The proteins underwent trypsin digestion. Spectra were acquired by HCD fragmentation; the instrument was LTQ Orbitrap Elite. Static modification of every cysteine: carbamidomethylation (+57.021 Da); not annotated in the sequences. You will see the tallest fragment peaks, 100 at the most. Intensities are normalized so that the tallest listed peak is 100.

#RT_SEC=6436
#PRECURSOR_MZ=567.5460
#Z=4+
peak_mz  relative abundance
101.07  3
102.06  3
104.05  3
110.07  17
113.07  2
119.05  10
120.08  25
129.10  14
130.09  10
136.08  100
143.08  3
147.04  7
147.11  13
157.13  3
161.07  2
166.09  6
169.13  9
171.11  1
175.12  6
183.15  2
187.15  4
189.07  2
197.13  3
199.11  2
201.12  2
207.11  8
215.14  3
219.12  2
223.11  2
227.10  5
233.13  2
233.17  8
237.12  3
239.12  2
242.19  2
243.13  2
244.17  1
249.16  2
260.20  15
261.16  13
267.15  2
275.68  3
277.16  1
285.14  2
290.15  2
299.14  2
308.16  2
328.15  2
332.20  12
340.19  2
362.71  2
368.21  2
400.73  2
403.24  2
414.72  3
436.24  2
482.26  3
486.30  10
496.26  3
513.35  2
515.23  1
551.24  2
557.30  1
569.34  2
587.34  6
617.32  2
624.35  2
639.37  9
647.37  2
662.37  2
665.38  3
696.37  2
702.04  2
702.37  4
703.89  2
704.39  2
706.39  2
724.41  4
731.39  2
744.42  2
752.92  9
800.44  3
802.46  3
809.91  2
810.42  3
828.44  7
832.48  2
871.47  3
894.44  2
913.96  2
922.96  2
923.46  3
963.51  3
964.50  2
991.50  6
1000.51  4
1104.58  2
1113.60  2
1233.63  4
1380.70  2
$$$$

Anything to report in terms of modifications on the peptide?
The answer is no.

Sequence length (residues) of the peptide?
It has 18 residues.

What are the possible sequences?
YPNRPISYYLEFHTPELK [high]

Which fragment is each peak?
[(102.06, "imm. E"), (110.07, "imm. H"), (120.08, "imm. F"), (129.10, "y1-H2O"), (130.09, "y1-NH3"), (136.08, "imm. Y"), (147.11, "y1"), (171.11, "internal-TP-CO"), (199.11, "internal-TP"), (201.12, "internal-IS"), (215.14, "internal-LE-CO"), (227.10, "internal-PE"), (233.13, "a2"), (239.12, "internal-HT"), (242.19, "y2-H2O"), (243.13, "internal-LE"), (249.16, "internal-YL-CO"), (260.20, "y2"), (277.16, "internal-YL"), (285.14, "internal-FH"), (328.15, "internal-TPE"), (340.19, "internal-PEL"), (362.71, "y6^2"), (368.21, "internal-PNR"), (414.72, "b7^2"), (436.24, "y7^2"), (486.30, "y4"), (496.26, "b8^2"), (515.23, "internal-EFHT"), (557.30, "y9^2"), (569.34, "y5-H2O"), (587.34, "y5"), (665.38, "internal-PNRPIS"), (702.04, "y17^3"), (702.37, "y17^3 iso1"), (706.39, "y6-H2O"), (724.41, "y6"), (800.44, "a7"), (828.44, "b7"), (871.47, "y7"), (963.51, "a8"), (991.50, "b8"), (1000.51, "y8"), (1113.60, "y9")]

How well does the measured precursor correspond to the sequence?
Error in ppm: +5.6 (calculated m/z 567.5428).

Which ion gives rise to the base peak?
The signal at m/z 136.08 corresponds to imm. Y, namely the immonium ion of tyrosine.

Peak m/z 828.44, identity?
m/z: 828.44 | Ion: b7 | Description: the first 7 residues (YPNRPIS), charge 1+

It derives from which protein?
Sphingolipid C9-methyltransferase (MTS1, Q5APD4), residues 107 to 124.